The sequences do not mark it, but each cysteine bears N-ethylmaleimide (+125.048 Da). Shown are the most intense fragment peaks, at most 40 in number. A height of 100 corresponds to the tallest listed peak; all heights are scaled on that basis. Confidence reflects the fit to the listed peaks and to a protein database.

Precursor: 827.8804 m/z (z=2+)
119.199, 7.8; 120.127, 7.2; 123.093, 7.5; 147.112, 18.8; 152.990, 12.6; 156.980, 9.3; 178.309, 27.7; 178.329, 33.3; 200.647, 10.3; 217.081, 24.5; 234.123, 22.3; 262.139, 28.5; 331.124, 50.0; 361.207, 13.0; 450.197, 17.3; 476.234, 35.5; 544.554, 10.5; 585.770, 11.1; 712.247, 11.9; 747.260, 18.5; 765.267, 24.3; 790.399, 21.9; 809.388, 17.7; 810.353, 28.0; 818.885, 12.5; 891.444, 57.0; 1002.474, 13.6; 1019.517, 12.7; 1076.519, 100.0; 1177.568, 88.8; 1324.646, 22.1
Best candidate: TDNFTGQTNTVDVDK
Estimated confidence: 99%
Competing matches: n/a
Modifications: none
Molecular formula: C68H107N19O29
Theoretical neutral mass: 1653.7482 Da
Precursor mass error: -1.2 ppm
Backbone bonds with an ion: 10 of 14
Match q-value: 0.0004
Precursor neutral mass: 1653.746 Da
Residues the ladder does not order: T1-D2, G6-Q7, N9-V11
Marked peaks: y1 at 147.112; y2 at 262.139; y3 at 361.207; y4 at 476.234; y7 at 790.399; y8 at 891.444; y10 at 1076.519; y11 at 1177.568; y12 at 1324.646; b2 at 217.081; b3 at 331.124; y9-NH3 at 1002.474; parent-H2O²⁺ at 818.885

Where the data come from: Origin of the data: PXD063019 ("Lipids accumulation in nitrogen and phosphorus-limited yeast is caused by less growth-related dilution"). Organisms in this study: Yarrowia lipolytica and Rhodotorula toruloides. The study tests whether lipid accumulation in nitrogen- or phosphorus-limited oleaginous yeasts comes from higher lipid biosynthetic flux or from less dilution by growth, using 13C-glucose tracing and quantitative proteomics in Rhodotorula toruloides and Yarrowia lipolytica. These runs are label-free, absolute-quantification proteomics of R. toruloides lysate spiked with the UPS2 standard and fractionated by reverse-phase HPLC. Experimental condition: strain: IFO0880; material: cells; method: label-free data-dependent acquisition, Orbitrap Fusion Lumos. Cleaved with trypsin. Fragmentation = HCD.